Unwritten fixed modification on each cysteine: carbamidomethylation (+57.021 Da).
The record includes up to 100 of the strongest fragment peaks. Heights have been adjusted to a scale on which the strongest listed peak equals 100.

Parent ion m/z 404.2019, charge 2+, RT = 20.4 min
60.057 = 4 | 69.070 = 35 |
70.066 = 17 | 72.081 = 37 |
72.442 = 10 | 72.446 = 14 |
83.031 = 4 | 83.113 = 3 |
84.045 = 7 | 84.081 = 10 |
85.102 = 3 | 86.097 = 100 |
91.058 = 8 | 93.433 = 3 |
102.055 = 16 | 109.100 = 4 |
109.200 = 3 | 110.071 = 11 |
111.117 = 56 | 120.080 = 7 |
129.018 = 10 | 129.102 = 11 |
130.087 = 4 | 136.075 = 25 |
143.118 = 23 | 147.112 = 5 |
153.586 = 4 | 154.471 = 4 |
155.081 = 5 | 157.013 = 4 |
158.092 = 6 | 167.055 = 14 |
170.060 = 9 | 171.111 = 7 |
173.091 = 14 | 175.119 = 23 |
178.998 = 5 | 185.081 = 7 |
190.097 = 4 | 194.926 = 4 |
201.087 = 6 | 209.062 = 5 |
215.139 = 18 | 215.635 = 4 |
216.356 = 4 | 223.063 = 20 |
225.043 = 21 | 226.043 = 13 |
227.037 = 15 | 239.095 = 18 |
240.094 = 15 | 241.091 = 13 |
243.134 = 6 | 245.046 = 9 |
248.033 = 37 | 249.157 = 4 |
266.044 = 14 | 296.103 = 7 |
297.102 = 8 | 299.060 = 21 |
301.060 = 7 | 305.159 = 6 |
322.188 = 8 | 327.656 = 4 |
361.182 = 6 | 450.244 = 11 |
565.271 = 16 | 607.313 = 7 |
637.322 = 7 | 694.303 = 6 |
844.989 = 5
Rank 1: IEDGAFR 99%
Molecular formula: C35H54N10O12; Monoisotopic mass: 806.3923 Da; Error: -3.7 ppm; Intensity explained: 25%; Bond coverage: 4 of 6; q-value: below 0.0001; From protein: Putative Transcriptional regulator acrR (NITMOv2_0596, A0A0K2G8V6); Measured neutral mass: 806.389 Da
Identified fragments: y1 (175.119) | y2 (322.188) | y4 (450.244) | y5 (565.271) | b2 (243.134) | y1-NH3 (158.092) | y2-NH3 (305.159) | a2 (215.139) | immonium E-H2O (84.045) | immonium L/I (86.097) | immonium E (102.055) | immonium F (120.080)

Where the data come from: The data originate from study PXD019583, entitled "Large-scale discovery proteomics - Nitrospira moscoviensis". Organism: Nitrospira moscoviensis. The sample: run type: fraction series; strain: M-1; genome: NZ_CP011801.1; material: cells; medium: NOB mineral salts medium with nitrite; setting: membrane bioreactor, steady state; extract: soluble protein fraction, high pH reversed-phase fractionated; fraction: high pH fraction 8. Digestion of the proteins employed trypsin. Tandem mass spectra were obtained on Q Exactive.